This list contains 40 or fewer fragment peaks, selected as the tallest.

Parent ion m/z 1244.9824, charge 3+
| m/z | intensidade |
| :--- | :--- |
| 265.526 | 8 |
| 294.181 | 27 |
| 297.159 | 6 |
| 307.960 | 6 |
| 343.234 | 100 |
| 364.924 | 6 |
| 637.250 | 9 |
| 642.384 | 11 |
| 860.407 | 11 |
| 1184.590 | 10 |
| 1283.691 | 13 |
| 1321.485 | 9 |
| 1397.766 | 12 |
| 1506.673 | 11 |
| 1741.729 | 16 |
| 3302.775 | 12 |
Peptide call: YTLNDTGLLGDDVEYAPLTVSVIVQDEGIDAIPVK
Confidence in the match: 0.60
Precursor neutral mass: 3731.925 Da
Labelled peaks: {"y3": 343.234, "y12": 1283.691, "b14": 1506.673, "b8-H2O": 860.407, "y6": 642.384}

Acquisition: The material is from Mus musculus. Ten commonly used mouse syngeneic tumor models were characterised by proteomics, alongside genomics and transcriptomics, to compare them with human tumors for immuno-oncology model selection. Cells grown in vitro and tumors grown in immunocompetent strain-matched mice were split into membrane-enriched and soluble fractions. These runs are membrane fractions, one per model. The sample: strain: 4T1; tumor type: breast cancer; extract: membrane-enriched fraction. Digestion was done with trypsin. Acquisition details: instrument Q Exactive, fragmentation HCD.